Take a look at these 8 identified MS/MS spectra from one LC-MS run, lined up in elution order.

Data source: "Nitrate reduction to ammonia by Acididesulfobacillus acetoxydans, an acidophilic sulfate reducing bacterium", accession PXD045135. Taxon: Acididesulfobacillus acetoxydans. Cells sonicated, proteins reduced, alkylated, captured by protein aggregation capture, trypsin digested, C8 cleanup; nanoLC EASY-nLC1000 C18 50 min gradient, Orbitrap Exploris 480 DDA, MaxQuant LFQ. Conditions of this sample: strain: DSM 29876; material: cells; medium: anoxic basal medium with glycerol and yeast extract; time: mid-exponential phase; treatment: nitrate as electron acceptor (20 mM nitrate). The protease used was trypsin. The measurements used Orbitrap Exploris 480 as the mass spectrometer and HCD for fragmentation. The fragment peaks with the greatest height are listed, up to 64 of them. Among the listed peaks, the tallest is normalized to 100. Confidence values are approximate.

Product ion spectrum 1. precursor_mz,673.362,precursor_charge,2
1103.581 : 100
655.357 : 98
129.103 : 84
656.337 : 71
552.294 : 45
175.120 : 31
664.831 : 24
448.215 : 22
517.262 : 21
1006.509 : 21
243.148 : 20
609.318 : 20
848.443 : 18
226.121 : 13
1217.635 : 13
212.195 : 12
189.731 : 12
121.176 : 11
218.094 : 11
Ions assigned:
129.103: y1-H2O
226.121: b2-NH3
243.148: b2
552.294: y10^2
609.318: y11^2
848.443: y7
1006.509: y9
1103.581: y10
1217.635: y11
Suggested sequence: KNPASPFKEEAK
Confidence in the match: 90%
Chemical formula: C60H96N16O19; Share of listed intensity explained: 51%; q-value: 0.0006

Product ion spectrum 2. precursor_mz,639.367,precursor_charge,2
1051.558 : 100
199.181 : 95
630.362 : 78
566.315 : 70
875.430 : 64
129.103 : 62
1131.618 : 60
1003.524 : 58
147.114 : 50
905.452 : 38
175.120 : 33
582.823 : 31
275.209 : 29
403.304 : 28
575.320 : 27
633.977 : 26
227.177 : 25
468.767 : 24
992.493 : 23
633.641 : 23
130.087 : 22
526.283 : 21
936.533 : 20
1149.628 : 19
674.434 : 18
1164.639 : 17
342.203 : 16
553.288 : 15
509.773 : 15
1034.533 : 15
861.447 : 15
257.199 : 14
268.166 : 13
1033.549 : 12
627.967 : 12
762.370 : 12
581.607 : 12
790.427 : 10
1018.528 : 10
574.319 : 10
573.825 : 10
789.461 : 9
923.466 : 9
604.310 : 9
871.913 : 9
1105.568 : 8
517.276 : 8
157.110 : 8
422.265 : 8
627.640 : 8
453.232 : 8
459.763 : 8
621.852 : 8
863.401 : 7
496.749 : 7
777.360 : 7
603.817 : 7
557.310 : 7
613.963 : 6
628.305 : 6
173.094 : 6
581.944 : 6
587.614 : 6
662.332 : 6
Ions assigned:
129.103: y1-H2O
130.087: y1-NH3
147.114: y1
199.181: a2
227.177: b2
257.199: y2-H2O
275.209: y2
342.203: b3
403.304: y3
459.763: y7-H2O^2
468.767: y7^2
517.276: y8-H2O^2
526.283: y8^2
557.310: b9-H2O^2
566.315: b9^2
573.825: y9-H2O^2
582.823: y9^2
630.362: prec-H2O^2
674.434: y5
789.461: y6
875.430: b7
936.533: y7
1003.524: b8
1033.549: y8-H2O
1034.533: y8-NH3
1051.558: y8
1131.618: b9
1164.639: y9
Suggested sequence: IIDFDRDKKK
Confidence in the match: 99%
Chemical formula: C57H96N16O17; Share of listed intensity explained: 68%; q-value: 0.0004

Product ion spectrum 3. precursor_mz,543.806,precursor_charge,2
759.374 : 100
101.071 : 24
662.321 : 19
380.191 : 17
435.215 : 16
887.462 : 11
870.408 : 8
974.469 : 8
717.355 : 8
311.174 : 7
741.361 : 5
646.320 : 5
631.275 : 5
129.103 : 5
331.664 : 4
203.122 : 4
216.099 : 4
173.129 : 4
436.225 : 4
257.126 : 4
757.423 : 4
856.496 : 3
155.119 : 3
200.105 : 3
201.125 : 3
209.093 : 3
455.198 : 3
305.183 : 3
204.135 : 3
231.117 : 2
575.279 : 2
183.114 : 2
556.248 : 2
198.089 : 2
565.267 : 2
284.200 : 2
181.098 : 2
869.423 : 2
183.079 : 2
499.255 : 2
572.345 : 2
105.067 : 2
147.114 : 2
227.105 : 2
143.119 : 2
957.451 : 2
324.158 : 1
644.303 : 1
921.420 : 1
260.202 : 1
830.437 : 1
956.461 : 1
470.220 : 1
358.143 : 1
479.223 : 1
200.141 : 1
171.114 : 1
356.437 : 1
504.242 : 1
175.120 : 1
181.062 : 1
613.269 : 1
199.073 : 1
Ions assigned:
101.071: imm Q
129.103: y1-H2O
147.114: y1
203.122: a2
231.117: b2
572.345: y5
757.423: y8
856.496: y9
Suggested sequence: VMVGGAPVTQK
Confidence in the match: 90%
Chemical formula: C47H83N13O14S; Share of listed intensity explained: 13%; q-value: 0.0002
Probably co-isolated: AQGLAAAEAER, charge 2, m/z 543.78; its peaks: y1 175.120, b2 200.105, b3 257.126, y4 504.242, y5 575.279, y6 646.320, y7 717.355, y8 830.437, y9 887.462

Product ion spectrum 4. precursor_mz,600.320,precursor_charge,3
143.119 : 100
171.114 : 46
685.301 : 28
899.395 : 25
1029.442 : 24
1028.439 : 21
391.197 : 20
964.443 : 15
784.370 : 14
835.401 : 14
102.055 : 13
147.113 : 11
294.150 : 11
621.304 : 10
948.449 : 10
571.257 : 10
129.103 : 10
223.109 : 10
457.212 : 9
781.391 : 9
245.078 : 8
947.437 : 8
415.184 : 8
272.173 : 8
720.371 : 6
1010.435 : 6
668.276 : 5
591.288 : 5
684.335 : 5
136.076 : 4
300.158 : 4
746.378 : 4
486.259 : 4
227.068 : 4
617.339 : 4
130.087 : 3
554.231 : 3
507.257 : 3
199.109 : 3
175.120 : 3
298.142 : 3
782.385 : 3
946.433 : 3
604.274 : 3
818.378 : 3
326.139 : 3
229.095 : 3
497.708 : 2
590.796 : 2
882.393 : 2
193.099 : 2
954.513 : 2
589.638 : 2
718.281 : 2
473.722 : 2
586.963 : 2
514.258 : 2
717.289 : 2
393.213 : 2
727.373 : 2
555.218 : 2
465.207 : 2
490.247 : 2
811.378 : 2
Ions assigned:
102.055: a1
175.120: y1
227.068: b2-NH3
617.339: y6
727.373: b6
746.378: y7
954.513: b8
Suggested sequence: ENDRLVVQVEGAKGER
Confidence in the match: 90%
Chemical formula: C74H127N25O27; Share of listed intensity explained: 6%; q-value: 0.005

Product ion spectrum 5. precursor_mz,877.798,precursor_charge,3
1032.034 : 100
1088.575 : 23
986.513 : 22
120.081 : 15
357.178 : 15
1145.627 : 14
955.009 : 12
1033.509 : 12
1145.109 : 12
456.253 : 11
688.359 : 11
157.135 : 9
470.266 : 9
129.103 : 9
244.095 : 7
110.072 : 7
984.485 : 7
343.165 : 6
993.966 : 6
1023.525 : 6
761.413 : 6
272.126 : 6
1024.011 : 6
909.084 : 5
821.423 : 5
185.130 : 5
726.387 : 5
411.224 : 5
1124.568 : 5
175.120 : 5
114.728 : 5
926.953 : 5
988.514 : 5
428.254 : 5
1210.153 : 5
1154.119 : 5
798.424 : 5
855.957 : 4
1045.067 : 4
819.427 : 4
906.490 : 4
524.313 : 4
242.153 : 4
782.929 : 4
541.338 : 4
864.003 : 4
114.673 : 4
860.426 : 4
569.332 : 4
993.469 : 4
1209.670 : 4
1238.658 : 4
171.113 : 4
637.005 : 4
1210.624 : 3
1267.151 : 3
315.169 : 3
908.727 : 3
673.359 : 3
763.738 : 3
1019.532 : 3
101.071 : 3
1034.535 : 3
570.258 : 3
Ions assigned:
120.081: imm F
157.135: internal AL-CO
175.120: y1
185.130: internal AL
242.153: internal GAL
244.095: internal DGA
272.126: b3
315.169: a4
343.165: b4
357.178: internal DGAL
428.254: a5
456.253: b5
541.338: a6
569.332: b6
688.359: y12-H2O^2
761.413: y13^2
821.423: y7
926.953: y16^2
1023.525: y18-NH3^2
1032.034: y18^2
1088.575: y19^2
1145.109: y20^2
1238.658: b12
Suggested sequence: VDGALLPLSEDKLSRTDVEEFAAR
Confidence in the match: 90%
Chemical formula: C114H187N31O40; Share of listed intensity explained: 54%; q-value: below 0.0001

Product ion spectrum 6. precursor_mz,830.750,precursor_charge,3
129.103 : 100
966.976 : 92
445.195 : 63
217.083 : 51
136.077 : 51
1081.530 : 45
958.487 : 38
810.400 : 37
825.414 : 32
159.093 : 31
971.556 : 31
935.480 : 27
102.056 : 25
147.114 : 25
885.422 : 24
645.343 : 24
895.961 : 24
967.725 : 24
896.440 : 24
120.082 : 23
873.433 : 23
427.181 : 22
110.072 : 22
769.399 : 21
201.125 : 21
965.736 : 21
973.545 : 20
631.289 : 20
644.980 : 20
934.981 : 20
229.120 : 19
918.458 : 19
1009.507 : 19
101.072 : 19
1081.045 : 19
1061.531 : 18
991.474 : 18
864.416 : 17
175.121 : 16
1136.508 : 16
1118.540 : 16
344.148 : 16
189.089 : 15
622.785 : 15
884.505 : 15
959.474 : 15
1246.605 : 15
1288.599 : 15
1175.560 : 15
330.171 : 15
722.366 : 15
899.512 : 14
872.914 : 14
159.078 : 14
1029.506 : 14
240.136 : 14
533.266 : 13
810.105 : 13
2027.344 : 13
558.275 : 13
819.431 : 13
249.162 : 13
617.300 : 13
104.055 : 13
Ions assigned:
101.072: imm Q
102.056: imm E
104.055: imm M
159.093: imm W
189.089: a2
217.083: b2
330.171: b3
344.148: internal DLD
427.181: b4-H2O
445.195: b4
558.275: b5
825.414: y15^2
918.458: y16^2
934.981: y17-CH4SO^2
935.480: y17-CH4SO^2 iso1
966.976: y17^2
1081.045: y19^2
Suggested sequence: TDLDLPWEM[Oxidation]TDKAEALKEQAGL
Confidence in the match: 90%
Chemical formula: C108H172N26O39S; Share of listed intensity explained: 32%; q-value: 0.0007

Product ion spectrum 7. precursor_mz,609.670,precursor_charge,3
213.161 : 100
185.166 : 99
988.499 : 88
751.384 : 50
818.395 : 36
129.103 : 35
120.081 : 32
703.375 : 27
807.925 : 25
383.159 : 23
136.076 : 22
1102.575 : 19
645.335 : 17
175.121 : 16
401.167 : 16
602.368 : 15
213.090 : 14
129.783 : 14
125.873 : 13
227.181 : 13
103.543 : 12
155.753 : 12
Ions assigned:
120.081: imm F
175.121: y1
185.166: a2
213.161: b2
401.167: internal PDST
645.335: y11^2
703.375: y5
751.384: y13^2
807.925: y14^2
818.395: y6
988.499: y8
Suggested sequence: VILPDSTIGLDFMLHR
Confidence in the match: 90%
Chemical formula: C83H135N21O23S; Share of listed intensity explained: 72%; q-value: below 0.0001

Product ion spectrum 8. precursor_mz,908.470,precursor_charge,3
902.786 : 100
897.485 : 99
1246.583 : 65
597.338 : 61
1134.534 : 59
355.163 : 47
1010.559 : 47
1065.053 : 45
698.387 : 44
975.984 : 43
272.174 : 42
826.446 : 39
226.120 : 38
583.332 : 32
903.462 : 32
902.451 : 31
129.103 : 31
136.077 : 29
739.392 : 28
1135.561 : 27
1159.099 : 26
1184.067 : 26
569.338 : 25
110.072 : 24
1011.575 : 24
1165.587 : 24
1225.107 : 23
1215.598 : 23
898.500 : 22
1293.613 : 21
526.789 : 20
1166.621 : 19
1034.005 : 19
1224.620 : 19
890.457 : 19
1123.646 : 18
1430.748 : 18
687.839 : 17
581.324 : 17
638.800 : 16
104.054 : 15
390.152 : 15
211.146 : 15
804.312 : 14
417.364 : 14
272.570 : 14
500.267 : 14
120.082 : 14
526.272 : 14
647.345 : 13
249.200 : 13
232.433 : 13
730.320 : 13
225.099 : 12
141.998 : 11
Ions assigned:
104.054: imm M
120.082: imm F
136.077: imm Y
211.146: internal LP
226.120: internal PQ
272.174: y2
355.163: internal PQE
597.338: y5
698.387: y6
739.392: y13^2
826.446: y7
897.485: y8
902.451: prec-H2O^3
902.786: prec-NH3^3
1010.559: y9
1123.646: y10
1246.583: b10
Suggested sequence: MKVSDFDFYLPQELIAQTPVEPR
Confidence in the match: 90%
Chemical formula: C125H191N29O37S; Share of listed intensity explained: 47%; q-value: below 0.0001